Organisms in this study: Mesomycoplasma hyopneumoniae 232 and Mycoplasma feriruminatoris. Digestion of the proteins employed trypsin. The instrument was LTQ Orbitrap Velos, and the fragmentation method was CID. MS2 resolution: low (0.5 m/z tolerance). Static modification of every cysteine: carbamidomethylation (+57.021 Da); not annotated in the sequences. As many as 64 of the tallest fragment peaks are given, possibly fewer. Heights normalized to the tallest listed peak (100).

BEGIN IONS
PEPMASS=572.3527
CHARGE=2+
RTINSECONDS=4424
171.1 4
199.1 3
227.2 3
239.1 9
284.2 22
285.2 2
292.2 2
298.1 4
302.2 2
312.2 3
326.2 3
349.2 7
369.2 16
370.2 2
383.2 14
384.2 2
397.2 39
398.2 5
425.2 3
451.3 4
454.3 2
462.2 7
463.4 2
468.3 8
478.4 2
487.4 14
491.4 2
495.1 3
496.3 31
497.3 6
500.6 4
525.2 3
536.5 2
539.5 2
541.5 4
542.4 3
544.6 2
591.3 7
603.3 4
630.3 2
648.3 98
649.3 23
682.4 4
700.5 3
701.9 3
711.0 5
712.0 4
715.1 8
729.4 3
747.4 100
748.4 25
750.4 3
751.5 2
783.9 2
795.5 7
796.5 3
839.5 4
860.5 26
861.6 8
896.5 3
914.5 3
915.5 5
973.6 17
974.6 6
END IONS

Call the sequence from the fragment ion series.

In neutral form, the 2+ precursor at m/z 572.3527 has a mass of 1142.691 Da.

y series, read from the C-terminus, beginning at water plus a proton (19.018):
y ion 349.2: +330.2 = a gap of unknown composition
y ion 462.2: +113.0 = L/I
y ion 591.3: +129.1 = E
y ion 648.3: +57.0 = G
y ion 747.4: +99.1 = V
y ion 860.5: +113.1 = L/I
y ion 973.6: +113.1 = L/I
The last y ion falls 170.1 short of MH+, which corresponds to a gap consistent with A + V, or G + L/I

We read the b series from the N-terminus, starting from a proton (1.007):
b2 171.1: +170.1 = a gap consistent with A + V, or G + L/I
b3 284.2: +113.1 = L/I
b4 397.2: +113.0 = L/I
b5 496.3: +99.1 = V
b ion 682.4: +186.1 = a gap consistent with W, or A + D, or E + G, or S + V
b ion 795.5: +113.1 = L/I
b ion 896.5: +101.0 = T
MH+ minus water minus the last b ion: 229.2 = a gap consistent with D + N, or K/Q + T

Putting the steps together: [gap 170.1]LLVGELT[gap 229.2]. This is not a full sequence. Read L as L or I.

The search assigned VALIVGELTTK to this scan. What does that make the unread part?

VA accounts for the 170.1 gap (calc. 170.106).
TK accounts for the 229.2 gap (calc. 229.143).
Peptide mass: 1142.691 Da (calculated).

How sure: 0.99
Ion assignments: y3 +TTK 349.2 | y4 +L 462.2 | y5 +E 591.3 | y6 +G 648.3 | y7 +V 747.4 | y8 +I 860.5 | y9 +L 973.6 | y9++ 487.4 | b2 +VA 171.1 | b3 +L 284.2 | b4 +I 397.2 | b5 +V 496.3 | b7 +GE 682.4 | b8 +L 795.5 | b9 +T 896.5 | y6-H2O 630.3 | y7-H2O 729.4 | a4 369.2 | a5 468.3 | b4 13C 398.2 | y4 13C 463.4 | b5 13C 497.3 | y6 13C 649.3 | y7 13C 748.4 | b8 13C 796.5 | y8 13C 861.6 | y9 13C 974.6